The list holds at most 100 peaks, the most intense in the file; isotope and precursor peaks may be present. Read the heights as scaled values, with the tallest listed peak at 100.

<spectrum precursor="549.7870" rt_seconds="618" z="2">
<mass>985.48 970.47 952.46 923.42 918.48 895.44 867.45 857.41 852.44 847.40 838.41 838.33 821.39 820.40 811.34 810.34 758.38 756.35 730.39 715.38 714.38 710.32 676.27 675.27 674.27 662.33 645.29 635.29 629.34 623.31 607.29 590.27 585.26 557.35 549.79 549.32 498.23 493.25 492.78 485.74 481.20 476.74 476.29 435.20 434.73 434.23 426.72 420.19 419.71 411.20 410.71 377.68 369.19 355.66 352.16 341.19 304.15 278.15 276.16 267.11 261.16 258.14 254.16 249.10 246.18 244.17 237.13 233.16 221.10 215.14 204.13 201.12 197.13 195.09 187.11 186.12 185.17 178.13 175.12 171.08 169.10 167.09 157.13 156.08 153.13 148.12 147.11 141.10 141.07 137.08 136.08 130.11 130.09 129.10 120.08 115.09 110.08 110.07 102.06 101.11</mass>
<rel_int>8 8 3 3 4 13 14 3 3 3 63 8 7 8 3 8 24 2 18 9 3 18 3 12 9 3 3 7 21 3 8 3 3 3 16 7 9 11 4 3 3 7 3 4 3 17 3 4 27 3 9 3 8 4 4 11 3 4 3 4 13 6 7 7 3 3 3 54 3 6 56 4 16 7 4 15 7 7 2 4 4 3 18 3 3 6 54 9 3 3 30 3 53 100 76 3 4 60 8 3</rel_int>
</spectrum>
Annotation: 147.11 [y_1], 204.13 [y_2], 341.19 [y_3], 585.26 [y_5], 838.41 [y_7], 419.71 [y_7^2], 985.48 [y_8], 493.25 [y_8^2], 261.16 [b_2], 629.34 [b_5], 758.38 [b_6], 895.44 [b_7], 952.46 [b_8], 476.74 [b_8^2], 129.10 [y_1-H2O], 130.09 [y_1-NH3], 186.12 [y_2-H2O], 187.11 [y_2-NH3], 820.40 [y_7-H2O], 821.39 [y_7-NH3], 410.71 [y_7-H2O^2], 411.20 [y_7-NH3^2], 233.16 [a_2], 730.39 [a_6], 867.45 [a_7], 549.79 [parent^2], 167.09 [int HG-CO], 195.09 [int HG], 249.10 [int EH-H2O], 254.16 [int PR], 267.11 [int EH], 369.19 [int PRD], 498.23 [int PRDE], 635.29 [int PRDEH], 101.11 [imm. K], 102.06 [imm. E], 110.07 [imm. H], 120.08 [imm. F], 130.11 [y_1-H2O+i], 148.12 [y_1+i]
Sequence: LFPRDEHGK 99%
Molecular formula: C49H75N15O14; Theoretical neutral mass: 1097.5618 Da; Error: -2.1 ppm; Backbone bonds with an ion: 7 of 8; Species: Mus musculus; Measured neutral mass: 1097.559 Da; Order taken from the database: P3-R4

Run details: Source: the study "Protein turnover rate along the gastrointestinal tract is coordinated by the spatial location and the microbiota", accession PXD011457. This one is from Mus musculus. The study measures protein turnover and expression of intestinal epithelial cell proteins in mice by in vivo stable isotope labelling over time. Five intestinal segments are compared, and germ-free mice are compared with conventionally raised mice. Sample conditions: treatment: germ-free. The protease here was trypsin. Note that fragmentation was by HCD.